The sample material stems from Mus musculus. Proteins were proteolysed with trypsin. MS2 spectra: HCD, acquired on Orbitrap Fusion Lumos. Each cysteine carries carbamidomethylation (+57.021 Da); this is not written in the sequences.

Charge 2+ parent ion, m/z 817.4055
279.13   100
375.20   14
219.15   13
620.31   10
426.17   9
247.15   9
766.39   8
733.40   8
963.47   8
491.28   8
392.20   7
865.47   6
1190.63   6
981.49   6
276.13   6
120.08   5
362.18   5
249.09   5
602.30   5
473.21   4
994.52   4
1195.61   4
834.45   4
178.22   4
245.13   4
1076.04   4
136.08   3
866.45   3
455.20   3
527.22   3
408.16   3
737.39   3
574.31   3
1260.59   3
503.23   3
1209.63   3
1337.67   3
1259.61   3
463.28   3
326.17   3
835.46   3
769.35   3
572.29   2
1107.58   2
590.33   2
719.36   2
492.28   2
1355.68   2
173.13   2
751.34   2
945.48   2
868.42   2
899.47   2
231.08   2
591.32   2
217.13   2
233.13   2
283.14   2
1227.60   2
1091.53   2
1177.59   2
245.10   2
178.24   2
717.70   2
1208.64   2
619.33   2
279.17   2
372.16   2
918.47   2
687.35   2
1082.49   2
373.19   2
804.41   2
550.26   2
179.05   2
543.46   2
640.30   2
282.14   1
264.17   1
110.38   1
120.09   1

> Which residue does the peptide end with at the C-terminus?
Tyrosine [Y].

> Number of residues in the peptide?
Residue count: 13.

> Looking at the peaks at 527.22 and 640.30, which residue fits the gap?
For a gap of 113.08, the match is leucine or isoleucine (L/I), with residue mass 113.08.

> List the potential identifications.
VFQPFFVELTM[Oxidation]PY
Probability correct: 0.99
Competing matches: nothing close

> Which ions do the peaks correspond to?
  279.13 y2
  426.17 y3
  527.22 y4
  640.30 y5
  769.35 y6
  868.42 y7
  1259.61 y10
  247.15 b2
  375.20 b3
  619.33 b5
  766.39 b6
  865.47 b7
  994.52 b8
  1107.58 b9
  1208.64 b10
  1355.68 b11
  362.18 y3-CH4SO
  408.16 y3-H2O
  751.34 y6-H2O
  804.41 y7-CH4SO
  1195.61 y10-CH4SO
  602.30 b5-NH3
  1190.63 b10-H2O
  1337.67 b11-H2O
  219.15 a2
  217.13 internal-PF-CO
  231.08 internal-TM[Oxidation]-H2O
  245.10 internal-M[Oxidation]P
  245.13 internal-PF
  249.09 internal-TM[Oxidation]
  276.13 internal-FQ
  373.19 internal-FQP
  392.20 internal-PFF
  620.31 internal-PFFVE
  733.40 internal-PFFVEL
  120.08 imm F
  136.08 imm Y

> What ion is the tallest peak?
The ion observed at m/z 279.13 is y2. It represents the last 2 residues (PY), charge 1+.

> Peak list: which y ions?
y2, y3, y4, y5, y6, y7 and y10.

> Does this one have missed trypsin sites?
No, none.

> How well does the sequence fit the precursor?
Theory gives m/z 817.4022; the error is then +4.1 ppm.